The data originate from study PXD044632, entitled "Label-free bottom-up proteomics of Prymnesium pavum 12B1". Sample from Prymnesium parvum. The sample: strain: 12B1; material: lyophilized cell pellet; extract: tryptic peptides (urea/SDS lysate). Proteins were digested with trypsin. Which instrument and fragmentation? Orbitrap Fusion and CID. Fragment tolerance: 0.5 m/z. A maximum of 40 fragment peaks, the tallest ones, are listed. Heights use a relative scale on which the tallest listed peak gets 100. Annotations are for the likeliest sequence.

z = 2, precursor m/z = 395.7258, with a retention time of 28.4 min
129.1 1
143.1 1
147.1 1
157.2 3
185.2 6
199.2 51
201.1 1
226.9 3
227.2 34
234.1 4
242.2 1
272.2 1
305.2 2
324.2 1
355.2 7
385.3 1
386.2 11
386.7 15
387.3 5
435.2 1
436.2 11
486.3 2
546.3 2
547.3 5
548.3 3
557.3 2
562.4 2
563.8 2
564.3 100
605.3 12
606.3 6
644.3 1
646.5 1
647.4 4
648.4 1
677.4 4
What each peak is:
147.1 → y(1)
234.1 → y(2)
305.2 → y(3)
436.2 → y(4)
564.3 → y(5)
677.4 → y(6)
227.2 → b(2)
355.2 → b(3)
486.3 → b(4)
557.3 → b(5)
644.3 → b(6)
546.3 → y(5)-H2O
547.3 → y(5)-NH3
199.2 → a(2)
386.7 → p-H2O^2
Putative IDs:
#1 LIQMASK (99%)
Intensity explained: 78%
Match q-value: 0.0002
From protein: Adenosylhomocysteinase (AB1Y20_002064, A0AB34J6W0)
Protein positions: 606-612
Species: Prymnesium parvum
Stretches of unproven order: none